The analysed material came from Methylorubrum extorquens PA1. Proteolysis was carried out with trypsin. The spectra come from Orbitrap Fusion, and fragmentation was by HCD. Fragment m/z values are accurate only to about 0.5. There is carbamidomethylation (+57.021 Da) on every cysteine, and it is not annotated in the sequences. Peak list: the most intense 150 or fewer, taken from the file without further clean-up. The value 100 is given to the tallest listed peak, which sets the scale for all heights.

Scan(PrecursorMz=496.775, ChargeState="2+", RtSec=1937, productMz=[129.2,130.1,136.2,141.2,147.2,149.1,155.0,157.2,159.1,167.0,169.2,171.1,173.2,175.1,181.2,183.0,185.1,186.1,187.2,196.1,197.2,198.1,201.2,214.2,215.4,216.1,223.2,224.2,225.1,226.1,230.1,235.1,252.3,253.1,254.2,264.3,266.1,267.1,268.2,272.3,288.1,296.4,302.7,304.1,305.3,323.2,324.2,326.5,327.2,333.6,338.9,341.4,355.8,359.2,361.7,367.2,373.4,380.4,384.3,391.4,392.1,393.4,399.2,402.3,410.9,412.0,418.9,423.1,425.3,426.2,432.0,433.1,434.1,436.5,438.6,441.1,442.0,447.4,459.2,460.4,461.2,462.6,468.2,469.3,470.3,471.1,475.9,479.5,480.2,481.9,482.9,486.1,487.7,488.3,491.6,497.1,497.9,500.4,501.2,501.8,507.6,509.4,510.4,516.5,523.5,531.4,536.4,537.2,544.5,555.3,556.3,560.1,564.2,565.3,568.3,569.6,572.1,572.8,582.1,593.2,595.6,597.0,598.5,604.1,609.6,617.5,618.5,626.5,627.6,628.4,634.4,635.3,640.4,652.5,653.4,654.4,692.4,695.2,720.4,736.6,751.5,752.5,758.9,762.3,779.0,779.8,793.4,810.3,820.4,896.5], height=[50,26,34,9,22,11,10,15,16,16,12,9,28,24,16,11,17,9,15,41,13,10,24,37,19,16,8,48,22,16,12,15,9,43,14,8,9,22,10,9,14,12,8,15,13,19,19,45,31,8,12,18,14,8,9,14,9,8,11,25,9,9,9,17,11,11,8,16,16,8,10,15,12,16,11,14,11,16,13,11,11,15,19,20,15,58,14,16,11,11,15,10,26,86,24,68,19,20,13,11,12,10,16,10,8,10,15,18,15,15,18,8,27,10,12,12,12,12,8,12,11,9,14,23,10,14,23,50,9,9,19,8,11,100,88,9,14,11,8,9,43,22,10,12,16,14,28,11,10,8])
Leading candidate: QIVPSYGTK (confident, 99%)
Mods: none
Elemental formula: C45H73N11O14
Calculated mass: 991.5338 Da
Cleavages seen: 5 of 8
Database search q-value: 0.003
Protein: Probable malate:quinone oxidoreductase (mqo, A0A2N9AV24)
Residues the ladder does not order: Q1-I2, Y6-T8
Annotation:
y1-H2O	129.2
imm. Y	136.2
y1	147.2
a2	214.2
b2-H2O	224.2
b3-H2O	323.2
b3-NH3	324.2
y6 2+	326.5
y4	468.2
y5	555.3
y6	652.5
y7	751.5
y7 isotope	752.5